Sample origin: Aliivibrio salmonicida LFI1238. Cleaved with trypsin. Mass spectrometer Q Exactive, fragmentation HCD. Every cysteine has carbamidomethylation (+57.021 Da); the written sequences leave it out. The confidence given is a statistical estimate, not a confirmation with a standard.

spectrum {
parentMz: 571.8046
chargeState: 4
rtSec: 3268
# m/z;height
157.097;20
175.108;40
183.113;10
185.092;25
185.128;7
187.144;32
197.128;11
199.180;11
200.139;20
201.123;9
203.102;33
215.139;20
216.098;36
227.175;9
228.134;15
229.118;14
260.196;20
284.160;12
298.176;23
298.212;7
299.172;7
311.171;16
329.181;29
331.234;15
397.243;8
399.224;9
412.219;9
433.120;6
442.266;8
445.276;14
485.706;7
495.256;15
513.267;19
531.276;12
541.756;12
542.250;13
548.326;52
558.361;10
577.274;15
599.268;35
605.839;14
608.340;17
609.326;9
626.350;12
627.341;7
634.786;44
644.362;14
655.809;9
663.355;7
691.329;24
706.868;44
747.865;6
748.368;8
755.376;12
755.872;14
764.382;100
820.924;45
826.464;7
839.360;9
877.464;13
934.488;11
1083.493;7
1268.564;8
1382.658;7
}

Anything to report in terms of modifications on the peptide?
No, none to report.

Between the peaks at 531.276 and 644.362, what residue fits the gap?
The two peaks differ by 113.086; this matches leucine or isoleucine (L/I), residue mass 113.084.

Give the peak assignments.
764.382 -> y13^2, 548.326 -> y9^2, 820.924 -> y14^2, 706.868 -> y12^2, 175.108 -> a2, 216.098 -> internal-TN, 203.102 -> b2, 187.144 -> internal-TL-CO, 329.181 -> internal-LTN, 185.092 -> b2-H2O, 298.176 -> b3-H2O, 215.139 -> internal-TL, 260.196 -> y2, 200.139 -> internal-NL-CO, 513.267 -> b5-H2O, 311.171 -> internal-LTN-H2O, 228.134 -> internal-NL, 331.234 -> y3, 605.839 -> y10^2, 644.362 -> b6, 755.872 -> y13-NH3^2, 445.276 -> y4, 229.118 -> internal-LD, 877.464 -> y15^2, 626.350 -> b6-H2O, 531.276 -> b5, 755.376 -> y13-H2O^2, 197.128 -> internal-TL-H2O, 199.180 -> internal-LL-CO, 934.488 -> y16^2, 558.361 -> y5, 399.224 -> b4-H2O, 227.175 -> internal-LL, 201.123 -> internal-LD-CO, 442.266 -> internal-LTNL, 663.355 -> y11^2, 185.128 -> internal-AL, 299.172 -> internal-LNA, 826.464 -> y7, 433.120 -> internal-DSDD

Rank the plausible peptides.
TTLTNLLDSDDIRHMLNALK
Confidence: almost certain
Also possible: none close

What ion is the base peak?
Peak m/z 764.382 -> y13^2: the last 13 residues (DSDDIRHMLNALK), charge 2+.

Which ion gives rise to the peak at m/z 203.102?
m/z 203.102 = b2; the first 2 residues (TT), charge 1+.

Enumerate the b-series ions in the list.
b2, b5 and b6.